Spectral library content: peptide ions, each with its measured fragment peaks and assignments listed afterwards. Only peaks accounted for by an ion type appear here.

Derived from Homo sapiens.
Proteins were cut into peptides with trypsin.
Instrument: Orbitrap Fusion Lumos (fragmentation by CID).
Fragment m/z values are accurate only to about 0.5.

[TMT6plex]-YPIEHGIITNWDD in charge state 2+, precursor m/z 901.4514
365.27	4	a1+
393.22	12	b1+
435.28	6	y3+
549.18	5	y4+
575.52	3	a3+
576.87	43	b8++
603.43	9	b3+
627.41	12	b9++
650.30	7	y5+
684.49	59	b10++
704.55	3	a4+
732.46	36	b4+
763.51	21	y6+
777.49	46	b11++
835.04	100	b12++
869.59	4	b5+
892.84	26	precursor-H2O++
1070.60	13	y9+
1152.79	39	b8+
1181.58	3	y10-H2O+
1199.61	4	y10+
1235.73	6	b9-H2O+
1253.82	8	b9+
1367.80	5	b10+
1409.84	21	y12+
Probability: 99%

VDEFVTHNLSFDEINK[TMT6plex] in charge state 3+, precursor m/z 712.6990
302.34	2	y3++
376.28	17	y1+
377.27	3	y1+ iso1
473.31	8	b4-H2O+
474.26	3	b4-H2O+ iso1
490.37	100	y2+
586.54	3	y3-NH3+
603.49	23	y3+
604.49	9	y3+ iso1
703.06	10	b12++
732.49	5	y4+
758.82	14	b13-H2O++ or b13-NH3++
767.28	13	b13++
810.51	13	b7-H2O+
823.75	18	y12++
847.57	5	y5+
1055.64	9	b9+
1056.62	8	b9+ iso1
1142.67	4	b10+
1290.72	5	y9-H2O+
1533.79	2	b13+
Probability: 99%